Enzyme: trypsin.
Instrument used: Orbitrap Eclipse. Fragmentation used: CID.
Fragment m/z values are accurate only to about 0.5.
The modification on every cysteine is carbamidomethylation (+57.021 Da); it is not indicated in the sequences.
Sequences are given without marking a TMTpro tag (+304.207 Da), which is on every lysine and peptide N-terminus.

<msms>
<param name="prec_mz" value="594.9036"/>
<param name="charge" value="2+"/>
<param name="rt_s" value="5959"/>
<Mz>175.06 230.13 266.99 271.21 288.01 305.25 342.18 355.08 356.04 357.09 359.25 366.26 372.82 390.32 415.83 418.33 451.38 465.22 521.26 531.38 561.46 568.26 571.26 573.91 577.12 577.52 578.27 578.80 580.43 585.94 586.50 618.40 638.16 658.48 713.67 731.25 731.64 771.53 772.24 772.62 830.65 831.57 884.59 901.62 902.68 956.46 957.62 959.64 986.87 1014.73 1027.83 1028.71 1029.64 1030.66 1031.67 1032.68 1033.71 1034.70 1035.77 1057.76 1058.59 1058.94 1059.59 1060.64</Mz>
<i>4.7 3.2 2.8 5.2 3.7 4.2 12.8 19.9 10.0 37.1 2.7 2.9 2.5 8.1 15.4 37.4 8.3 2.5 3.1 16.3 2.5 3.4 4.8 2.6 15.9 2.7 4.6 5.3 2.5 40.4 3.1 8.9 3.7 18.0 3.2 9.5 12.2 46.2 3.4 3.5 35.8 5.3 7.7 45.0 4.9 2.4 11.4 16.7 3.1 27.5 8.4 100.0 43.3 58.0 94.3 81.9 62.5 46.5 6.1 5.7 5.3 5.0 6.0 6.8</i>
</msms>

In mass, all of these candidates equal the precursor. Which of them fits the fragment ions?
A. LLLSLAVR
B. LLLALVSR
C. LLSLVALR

Chosen: C (LLSLVALR). Matching b and y ions: 8 for A, 6 for B and 14 for C.

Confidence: very strong
Ions assigned: 175.06 y(1), 271.21 y(2)-NH3, 342.18 y(3)-NH3, 359.25 y(3), 390.32 a(1), 418.33 b(1), 531.38 b(2), 585.94 parent-H2O²⁺, 618.40 b(3), 658.48 y(6), 713.67 b(4)-H2O, 731.64 b(4), 771.53 y(7), 830.65 b(5), 831.57 b(5) 13C, 901.62 b(6), 902.68 b(6) 13C, 1014.73 b(7)